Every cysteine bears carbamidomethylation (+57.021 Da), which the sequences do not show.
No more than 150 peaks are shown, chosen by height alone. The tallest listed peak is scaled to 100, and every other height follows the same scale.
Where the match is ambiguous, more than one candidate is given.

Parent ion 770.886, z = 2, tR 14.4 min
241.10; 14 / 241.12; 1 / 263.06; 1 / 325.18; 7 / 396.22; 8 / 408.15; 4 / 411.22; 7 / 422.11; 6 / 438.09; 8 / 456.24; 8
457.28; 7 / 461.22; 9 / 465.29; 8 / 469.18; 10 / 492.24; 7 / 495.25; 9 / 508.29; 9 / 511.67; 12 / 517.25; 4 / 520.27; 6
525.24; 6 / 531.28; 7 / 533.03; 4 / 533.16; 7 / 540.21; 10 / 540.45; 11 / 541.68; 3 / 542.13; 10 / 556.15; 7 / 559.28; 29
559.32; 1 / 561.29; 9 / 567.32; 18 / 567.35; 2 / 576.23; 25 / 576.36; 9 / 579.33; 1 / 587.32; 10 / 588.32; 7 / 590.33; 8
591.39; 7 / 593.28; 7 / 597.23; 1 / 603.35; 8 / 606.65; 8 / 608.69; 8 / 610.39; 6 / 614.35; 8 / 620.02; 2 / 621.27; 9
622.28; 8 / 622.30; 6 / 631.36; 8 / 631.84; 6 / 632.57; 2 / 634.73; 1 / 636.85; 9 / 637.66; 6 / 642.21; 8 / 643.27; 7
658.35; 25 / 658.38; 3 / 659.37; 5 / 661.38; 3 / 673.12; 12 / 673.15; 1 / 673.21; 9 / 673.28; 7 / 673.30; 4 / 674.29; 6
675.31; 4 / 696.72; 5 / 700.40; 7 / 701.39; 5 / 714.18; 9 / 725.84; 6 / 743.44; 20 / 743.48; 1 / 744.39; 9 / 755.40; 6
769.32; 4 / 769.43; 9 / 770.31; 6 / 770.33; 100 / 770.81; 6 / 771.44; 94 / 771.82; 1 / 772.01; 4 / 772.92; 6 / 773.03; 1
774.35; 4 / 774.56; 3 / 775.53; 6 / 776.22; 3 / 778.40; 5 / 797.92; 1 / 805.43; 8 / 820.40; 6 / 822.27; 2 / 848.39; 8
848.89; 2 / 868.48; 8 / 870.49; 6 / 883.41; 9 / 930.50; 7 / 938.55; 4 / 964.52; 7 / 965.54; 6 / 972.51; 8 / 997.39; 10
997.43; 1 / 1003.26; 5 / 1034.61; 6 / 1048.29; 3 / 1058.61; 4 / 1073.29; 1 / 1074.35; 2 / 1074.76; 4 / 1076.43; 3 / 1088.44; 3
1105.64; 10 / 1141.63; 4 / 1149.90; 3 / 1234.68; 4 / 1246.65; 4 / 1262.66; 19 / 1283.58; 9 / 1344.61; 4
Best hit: APQVYVLPPPAEEM 95%
PTMs: none
Molecular formula: C71H109N15O21S
Intensity explained: 14%
Bond coverage: 6 of 13
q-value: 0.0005
Precursor neutral mass: 1539.757 Da
Order taken from the database: A1-V4, L7-P8, P10-E12, E13-M14
Identified fragments:
576.23  y5
673.28  y6
883.41  y8
396.22  b4
559.28  b5
658.35  b6
868.48  b8
965.54  b9
1262.66  b12
531.28  a5
674.29  y6 isotope

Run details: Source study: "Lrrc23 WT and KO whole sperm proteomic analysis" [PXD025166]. The analysed material came from Mus musculus. Conditions of this sample: material: sperm; genotype: Lrrc23 knockout; extract: urea lysate, trypsin digest. Protease used: trypsin. Mass spectrometer used: timsTOF Pro.